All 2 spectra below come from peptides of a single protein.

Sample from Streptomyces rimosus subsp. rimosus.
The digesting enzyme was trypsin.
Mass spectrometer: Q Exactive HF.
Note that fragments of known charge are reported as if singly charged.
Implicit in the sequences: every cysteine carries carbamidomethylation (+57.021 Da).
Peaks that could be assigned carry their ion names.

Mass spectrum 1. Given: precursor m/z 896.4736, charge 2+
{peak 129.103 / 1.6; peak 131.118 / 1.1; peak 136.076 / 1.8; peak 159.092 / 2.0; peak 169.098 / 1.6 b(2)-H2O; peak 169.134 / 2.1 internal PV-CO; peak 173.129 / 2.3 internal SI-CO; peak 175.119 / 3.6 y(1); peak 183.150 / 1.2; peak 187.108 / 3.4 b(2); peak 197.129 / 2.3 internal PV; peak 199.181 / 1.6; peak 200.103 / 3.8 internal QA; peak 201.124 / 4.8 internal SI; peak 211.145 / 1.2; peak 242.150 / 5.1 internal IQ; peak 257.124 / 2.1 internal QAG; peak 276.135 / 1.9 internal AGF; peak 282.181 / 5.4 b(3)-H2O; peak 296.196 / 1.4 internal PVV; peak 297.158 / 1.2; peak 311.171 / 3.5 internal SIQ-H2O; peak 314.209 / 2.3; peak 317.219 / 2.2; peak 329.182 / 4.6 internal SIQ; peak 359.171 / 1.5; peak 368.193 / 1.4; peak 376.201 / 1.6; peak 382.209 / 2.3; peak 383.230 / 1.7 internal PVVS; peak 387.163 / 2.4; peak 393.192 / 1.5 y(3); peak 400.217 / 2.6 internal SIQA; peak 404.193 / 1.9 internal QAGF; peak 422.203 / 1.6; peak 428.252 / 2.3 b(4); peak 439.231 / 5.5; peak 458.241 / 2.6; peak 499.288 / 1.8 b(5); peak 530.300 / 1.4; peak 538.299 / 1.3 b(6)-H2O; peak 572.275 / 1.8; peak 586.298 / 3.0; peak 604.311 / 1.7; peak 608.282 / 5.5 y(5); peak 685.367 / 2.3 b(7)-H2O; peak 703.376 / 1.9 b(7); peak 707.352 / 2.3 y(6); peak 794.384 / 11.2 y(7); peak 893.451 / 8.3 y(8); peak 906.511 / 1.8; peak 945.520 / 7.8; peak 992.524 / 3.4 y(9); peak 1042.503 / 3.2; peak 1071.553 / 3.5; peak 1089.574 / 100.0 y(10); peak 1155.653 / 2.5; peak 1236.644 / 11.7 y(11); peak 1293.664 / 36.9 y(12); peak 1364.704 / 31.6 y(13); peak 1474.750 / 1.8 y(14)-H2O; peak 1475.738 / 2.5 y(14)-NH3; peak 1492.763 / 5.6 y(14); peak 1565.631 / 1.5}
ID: VSIQAGFPVVSVSQSMR
How sure: 0.99

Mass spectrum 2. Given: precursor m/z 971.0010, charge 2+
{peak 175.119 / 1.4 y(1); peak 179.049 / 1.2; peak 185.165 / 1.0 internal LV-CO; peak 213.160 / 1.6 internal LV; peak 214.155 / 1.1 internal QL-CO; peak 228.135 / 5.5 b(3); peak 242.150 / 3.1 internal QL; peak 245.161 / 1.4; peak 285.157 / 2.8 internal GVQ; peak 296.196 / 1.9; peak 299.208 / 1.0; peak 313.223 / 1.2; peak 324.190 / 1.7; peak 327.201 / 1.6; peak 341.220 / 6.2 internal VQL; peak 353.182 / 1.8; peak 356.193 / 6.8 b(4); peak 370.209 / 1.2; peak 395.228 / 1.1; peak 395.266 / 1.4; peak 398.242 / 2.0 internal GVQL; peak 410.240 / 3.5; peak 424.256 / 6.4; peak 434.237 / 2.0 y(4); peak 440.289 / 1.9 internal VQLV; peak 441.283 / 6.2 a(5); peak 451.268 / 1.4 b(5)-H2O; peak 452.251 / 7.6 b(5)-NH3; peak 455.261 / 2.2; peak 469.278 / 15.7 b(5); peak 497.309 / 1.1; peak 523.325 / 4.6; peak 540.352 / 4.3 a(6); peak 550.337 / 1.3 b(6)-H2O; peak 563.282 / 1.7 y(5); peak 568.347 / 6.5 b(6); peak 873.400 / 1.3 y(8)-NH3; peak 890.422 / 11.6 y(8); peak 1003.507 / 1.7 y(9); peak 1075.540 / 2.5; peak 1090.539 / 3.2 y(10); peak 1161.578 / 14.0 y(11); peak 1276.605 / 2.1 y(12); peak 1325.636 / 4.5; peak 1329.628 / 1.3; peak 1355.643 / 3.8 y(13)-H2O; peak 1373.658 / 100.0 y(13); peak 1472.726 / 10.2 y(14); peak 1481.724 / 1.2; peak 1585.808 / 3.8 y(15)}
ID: AGVQLVPDASIPTEETGTR
How sure: 0.99

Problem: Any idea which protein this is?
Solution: DNA integrity scanning protein DisA (disA, A0ABY3Z5Z6).

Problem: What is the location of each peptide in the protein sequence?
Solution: AGVQLVPDASIPTEETGTR (79-97), VSIQAGFPVVSVSQSMR (104-120).

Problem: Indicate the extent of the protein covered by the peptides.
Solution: 10%, that is 36 of 352 residues.